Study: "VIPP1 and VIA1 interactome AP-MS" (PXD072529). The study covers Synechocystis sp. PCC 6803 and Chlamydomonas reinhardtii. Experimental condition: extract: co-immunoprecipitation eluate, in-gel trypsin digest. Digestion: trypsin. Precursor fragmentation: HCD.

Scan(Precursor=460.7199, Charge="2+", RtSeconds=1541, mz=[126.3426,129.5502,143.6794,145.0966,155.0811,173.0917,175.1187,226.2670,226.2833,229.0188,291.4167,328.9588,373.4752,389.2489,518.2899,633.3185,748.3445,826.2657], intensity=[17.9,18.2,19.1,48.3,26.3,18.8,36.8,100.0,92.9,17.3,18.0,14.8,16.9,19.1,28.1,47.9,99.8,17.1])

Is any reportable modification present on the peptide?
No, none to report.

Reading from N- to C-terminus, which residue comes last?
Arginine (R)

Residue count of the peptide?
Peptide length = 8 residues.

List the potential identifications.
ATDDEITR
Posterior probability: 0.99

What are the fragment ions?
| m/z | ion |
|---|---|
| 145.0966 | a2 |
| 155.0811 | b2-H2O |
| 173.0917 | b2 |
| 175.1187 | y1 |
| 389.2489 | y3 |
| 518.2899 | y4 |
| 633.3185 | y5 |
| 748.3445 | y6 |

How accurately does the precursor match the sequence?
The computed m/z is 460.7196; the error is therefore +0.6 ppm.

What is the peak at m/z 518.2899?
Ion y4 is the peak at m/z 518.2899: the last 4 residues (EITR), charge 1+.

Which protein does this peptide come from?
Splicing factor 3A subunit 1 (CHLRE_06g307450v5, A0A2K3DRF1, Chlamydomonas reinhardtii), residues 484 to 491.